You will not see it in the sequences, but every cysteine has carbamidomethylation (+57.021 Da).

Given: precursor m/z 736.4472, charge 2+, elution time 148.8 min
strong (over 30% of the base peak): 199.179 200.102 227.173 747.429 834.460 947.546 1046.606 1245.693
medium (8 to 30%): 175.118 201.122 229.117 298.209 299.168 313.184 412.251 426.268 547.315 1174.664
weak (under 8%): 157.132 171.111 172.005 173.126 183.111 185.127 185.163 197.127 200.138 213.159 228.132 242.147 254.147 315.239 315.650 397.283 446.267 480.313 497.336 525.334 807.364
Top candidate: LIAQVISSITASLR (very strong)
PTMs: none | Explained intensity: 91% | Backbone bonds with an ion: 9 of 13
Annotation: y9+ at 947.55 | y8+ at 834.46 | b2+ at 227.17 | a2+ at 199.18 | y10+ at 1046.61 | y7+ at 747.43 | int. AQ at 200.10 | y12+ at 1245.69 | y11+ at 1174.66 | int. AQV at 299.17 | int. IS at 201.12 | int. IAQ at 313.18 | int. IAQV at 412.25 | y1+ at 175.12 | b4+ at 426.27 | b3+ at 298.21 | y5+ at 547.32 | int. IS-CO at 173.13 | int. QV-CO at 200.14 | y4+ at 446.27 | int. VI at 213.16 | int. VI-CO at 185.16 | b5+ at 525.33 | int. QV at 228.13 | a5+ at 497.34 | int. IA-CO at 157.13 | int. IS-H2O at 183.11 | int. IA at 185.13

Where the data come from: The digestion used trypsin. Mass spectrometer used: Q Exactive.